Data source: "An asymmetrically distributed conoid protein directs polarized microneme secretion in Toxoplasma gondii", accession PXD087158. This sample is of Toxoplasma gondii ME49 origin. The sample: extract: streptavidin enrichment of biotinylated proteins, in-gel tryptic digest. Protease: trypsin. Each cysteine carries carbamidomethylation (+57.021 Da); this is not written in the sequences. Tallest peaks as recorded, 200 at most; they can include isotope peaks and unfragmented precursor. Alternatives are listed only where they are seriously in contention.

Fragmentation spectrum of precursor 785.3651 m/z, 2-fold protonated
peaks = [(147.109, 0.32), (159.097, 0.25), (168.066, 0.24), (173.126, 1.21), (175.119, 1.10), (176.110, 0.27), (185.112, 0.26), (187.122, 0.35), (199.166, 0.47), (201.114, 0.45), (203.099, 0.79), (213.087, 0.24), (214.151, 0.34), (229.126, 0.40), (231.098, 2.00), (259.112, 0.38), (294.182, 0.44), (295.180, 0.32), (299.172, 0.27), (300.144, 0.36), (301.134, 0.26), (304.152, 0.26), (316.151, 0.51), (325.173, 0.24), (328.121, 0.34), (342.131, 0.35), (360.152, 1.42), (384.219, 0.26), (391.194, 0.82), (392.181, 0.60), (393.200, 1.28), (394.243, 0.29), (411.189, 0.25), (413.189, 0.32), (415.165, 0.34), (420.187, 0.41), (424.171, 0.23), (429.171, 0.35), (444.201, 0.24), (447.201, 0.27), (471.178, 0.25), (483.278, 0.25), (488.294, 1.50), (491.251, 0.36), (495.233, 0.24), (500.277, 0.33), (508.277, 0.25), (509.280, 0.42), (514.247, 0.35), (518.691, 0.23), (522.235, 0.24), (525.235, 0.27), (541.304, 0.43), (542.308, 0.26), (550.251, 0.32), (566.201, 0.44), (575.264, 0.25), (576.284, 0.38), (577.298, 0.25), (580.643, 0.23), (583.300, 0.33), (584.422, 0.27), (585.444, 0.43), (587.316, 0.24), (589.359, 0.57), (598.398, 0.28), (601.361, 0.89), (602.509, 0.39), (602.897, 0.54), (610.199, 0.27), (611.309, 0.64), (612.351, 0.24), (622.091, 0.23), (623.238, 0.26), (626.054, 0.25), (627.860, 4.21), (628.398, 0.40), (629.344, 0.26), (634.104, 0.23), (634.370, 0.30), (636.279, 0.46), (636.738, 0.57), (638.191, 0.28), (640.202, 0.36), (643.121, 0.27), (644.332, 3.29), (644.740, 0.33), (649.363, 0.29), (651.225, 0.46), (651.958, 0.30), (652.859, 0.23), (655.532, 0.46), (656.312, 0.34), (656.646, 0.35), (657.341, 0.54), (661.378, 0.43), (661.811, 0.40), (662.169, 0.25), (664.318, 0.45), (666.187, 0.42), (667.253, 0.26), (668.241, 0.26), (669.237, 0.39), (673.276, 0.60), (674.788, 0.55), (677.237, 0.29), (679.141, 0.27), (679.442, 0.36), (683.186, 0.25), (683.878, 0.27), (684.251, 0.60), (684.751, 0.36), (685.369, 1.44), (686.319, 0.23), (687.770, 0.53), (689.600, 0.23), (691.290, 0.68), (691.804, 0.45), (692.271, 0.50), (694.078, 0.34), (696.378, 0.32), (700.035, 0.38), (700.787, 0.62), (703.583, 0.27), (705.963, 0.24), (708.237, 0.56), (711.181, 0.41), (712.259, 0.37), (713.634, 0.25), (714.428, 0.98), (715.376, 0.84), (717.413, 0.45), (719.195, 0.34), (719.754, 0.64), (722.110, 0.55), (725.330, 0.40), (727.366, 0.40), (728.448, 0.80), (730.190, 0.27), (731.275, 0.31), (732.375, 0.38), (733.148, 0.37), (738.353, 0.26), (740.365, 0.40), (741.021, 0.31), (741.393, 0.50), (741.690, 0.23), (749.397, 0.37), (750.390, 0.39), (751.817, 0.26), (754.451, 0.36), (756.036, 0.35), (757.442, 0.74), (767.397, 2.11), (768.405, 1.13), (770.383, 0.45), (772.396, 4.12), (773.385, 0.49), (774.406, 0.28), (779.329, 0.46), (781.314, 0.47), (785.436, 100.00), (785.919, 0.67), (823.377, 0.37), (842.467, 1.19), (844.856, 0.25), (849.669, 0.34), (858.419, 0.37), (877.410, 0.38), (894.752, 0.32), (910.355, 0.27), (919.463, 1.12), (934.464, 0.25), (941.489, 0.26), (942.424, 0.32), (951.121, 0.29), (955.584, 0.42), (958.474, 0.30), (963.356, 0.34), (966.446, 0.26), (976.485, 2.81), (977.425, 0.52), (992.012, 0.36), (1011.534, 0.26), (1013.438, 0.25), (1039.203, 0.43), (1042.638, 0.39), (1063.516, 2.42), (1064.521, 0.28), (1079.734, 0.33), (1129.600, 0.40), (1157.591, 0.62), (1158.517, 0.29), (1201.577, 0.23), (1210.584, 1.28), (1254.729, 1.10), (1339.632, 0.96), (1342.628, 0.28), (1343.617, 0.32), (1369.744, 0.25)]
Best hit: TEEFSGFGAPGVSER
Certainty: 99%
Mods: none; Molecular formula: C68H100N18O25; Theoretical neutral mass: 1568.7107 Da; Explained intensity: 11%; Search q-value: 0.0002; Protein match: Uncharacterized protein (TGME49_243460, S8FA25); Protein positions: 1141-1155; Organism: Toxoplasma gondii; Order not shown by the fragments: T1-E2, P10-V12, S13-E14
Peaks accounted for: 175.119 (y1), 213.087 (b2-H2O), 231.098 (b2), 316.151 (int. VSE), 342.131 (b3-H2O), 391.194 (y3), 644.332 (y6), 661.811 (y13-NH3++), 715.376 (y7), 772.396 (y8), 919.463 (y9), 958.474 (y10-H2O), 976.485 (y10), 1063.516 (y11), 1064.521 (y11 M+1), 1210.584 (y12), 1339.632 (y13)